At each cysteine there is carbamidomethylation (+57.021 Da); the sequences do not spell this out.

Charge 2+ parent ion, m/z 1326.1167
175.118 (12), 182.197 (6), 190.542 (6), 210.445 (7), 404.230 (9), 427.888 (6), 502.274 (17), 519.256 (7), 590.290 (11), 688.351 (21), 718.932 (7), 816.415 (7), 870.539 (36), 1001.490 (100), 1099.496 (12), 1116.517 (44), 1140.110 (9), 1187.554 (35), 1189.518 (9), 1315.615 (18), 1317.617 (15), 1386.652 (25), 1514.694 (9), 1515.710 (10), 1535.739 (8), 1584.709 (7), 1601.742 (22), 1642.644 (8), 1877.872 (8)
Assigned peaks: 175.118 [y1], 502.274 [y4], 688.351 [y5], 816.415 [y6], 1001.490 [y8], 1116.517 [y9], 1187.554 [y10], 1315.615 [y11], 1386.652 [y12], 1601.742 [y14], 404.230 [b3], 519.256 [b4], 590.290 [b5], 1099.496 [y9-NH3], 1584.709 [y14-NH3], 1317.617 [p-NH3²⁺]
Call: FKQDAANFQSQAQAN(deam)GQQWAQQR
P(correct): 99%
Runners-up: n/a
Modifications: deamidation on N15
Elemental formula: C113H167N37O38
Theoretical neutral mass: 2650.2273 Da
Explained intensity: 74%
Precursor neutral mass: 2650.219 Da

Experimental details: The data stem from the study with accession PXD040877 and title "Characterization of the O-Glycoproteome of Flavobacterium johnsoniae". The sample comes from Flavobacterium johnsoniae UW101. Conditions of this sample: strain: UW101; extract: SDS-PAGE gel bands, trypsin digest. Protein cleavage by trypsin. Instrument = Orbitrap Fusion Lumos.